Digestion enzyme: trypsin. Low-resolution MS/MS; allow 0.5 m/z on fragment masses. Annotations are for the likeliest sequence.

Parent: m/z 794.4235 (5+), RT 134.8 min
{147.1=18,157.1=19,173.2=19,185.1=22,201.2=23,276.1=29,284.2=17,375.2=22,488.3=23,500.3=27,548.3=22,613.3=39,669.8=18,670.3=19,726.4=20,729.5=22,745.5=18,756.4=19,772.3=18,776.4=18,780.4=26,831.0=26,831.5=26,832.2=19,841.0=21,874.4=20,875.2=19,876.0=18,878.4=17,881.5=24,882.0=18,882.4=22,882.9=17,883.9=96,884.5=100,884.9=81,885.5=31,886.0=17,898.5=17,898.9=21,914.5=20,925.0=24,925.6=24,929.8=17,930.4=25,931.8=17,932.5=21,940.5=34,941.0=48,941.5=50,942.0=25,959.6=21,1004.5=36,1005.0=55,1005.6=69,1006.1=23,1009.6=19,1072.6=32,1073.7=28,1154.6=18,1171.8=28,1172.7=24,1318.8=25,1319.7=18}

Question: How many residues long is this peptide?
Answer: 35 residues.

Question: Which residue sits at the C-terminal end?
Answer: Lysine (K)

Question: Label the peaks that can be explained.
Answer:
147.1 → y1+
276.1 → y2+
375.2 → y3+
488.3 → y4+
500.3 → b4+
613.3 → b5+
669.8 → b11++
726.4 → b6+
729.5 → y6+
776.4 → b13++
883.9 → b15++
929.8 → y25+++
941.0 → b16++
1004.5 → b17++
1005.6 → y27+++
1072.6 → y9+
1171.8 → y10+
1172.7 → y10+ isotope
1318.8 → y11+
1319.7 → y11+ isotope

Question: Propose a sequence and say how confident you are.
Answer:
- SFQHLLQTLNRPDSELQLSTGNGLFVNNDLKLVEK (very strong, 99%)